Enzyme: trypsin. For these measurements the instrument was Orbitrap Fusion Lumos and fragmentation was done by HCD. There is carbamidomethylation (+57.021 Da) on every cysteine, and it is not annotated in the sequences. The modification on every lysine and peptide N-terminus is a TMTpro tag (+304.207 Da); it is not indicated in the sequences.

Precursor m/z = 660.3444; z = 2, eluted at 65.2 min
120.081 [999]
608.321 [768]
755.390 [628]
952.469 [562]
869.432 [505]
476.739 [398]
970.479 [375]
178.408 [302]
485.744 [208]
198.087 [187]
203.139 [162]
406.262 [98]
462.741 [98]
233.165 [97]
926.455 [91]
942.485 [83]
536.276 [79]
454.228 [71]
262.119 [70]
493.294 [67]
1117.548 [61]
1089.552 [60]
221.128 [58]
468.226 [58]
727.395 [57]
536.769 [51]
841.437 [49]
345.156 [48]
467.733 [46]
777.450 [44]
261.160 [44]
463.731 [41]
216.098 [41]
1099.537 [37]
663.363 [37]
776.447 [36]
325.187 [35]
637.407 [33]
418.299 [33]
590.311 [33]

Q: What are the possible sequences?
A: TSDFNTFLA
How sure: almost certain, 99%
Lower-ranked matches: nothing close

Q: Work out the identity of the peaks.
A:
m/z 203.139: y2
m/z 406.262: b1
m/z 493.294: b2
m/z 608.321: b3
m/z 755.390: b4
m/z 869.432: b5
m/z 970.479: b6
m/z 1117.548: b7
m/z 590.311: b3-H2O
m/z 952.469: b6-H2O
m/z 1099.537: b7-H2O
m/z 727.395: a4
m/z 841.437: a5
m/z 942.485: a6
m/z 1089.552: a7
m/z 198.087: internal NT-H2O
m/z 216.098: internal NT
m/z 233.165: internal FL-CO
m/z 261.160: internal FL
m/z 262.119: internal FN
m/z 120.081: immonium F

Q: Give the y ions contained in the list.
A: y2.

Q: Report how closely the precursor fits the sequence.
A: Against the calculated m/z of 660.3438, the error is +1.0 ppm.

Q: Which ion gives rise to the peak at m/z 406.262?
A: The identity of the m/z 406.262 peak is b1: the first residue (T), charge 1+.

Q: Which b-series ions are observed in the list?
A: b1, b2, b3, b4, b5, b6 and b7.